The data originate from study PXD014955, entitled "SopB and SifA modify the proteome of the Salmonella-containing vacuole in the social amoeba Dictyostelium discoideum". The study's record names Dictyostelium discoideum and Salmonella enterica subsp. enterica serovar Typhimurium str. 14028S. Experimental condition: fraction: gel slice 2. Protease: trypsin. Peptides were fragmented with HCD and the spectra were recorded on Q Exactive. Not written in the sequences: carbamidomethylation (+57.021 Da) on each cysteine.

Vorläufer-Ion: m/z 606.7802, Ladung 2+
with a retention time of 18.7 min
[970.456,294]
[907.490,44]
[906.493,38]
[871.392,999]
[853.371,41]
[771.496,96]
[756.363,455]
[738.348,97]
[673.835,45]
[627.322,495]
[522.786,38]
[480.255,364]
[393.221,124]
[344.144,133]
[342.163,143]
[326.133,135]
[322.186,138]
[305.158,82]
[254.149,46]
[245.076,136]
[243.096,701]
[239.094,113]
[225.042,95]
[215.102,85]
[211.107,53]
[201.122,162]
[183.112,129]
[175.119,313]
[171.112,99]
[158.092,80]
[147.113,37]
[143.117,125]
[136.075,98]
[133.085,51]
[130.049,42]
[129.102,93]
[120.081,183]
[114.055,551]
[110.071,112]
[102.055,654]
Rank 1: (+42.01)-AEVDEFSAFR (high)
Explained intensity: 80%
Backbone bonds with an ion: 9 of 9
Source protein: Translocon-associated protein subunit gamma (ssr3, Q55GT5)
Location: 2-11
Residues the ladder does not order: none
Assignments: 175.119: y1 | 322.186: y2 | 393.221: y3 | 480.255: y4 | 627.322: y5 | 756.363: y6 | 871.392: y7 | 970.456: y8 | 114.055: b1 | 243.096: b2 | 342.163: b3 | 158.092: y1-NH3 | 305.158: y2-NH3 | 738.348: y6-H2O | 853.371: y7-H2O | 215.102: a2 | 245.076: internal-DE | 326.133: internal-EVD-H2O | 344.144: internal-EVD | 102.055: immonium E | 120.081: immonium F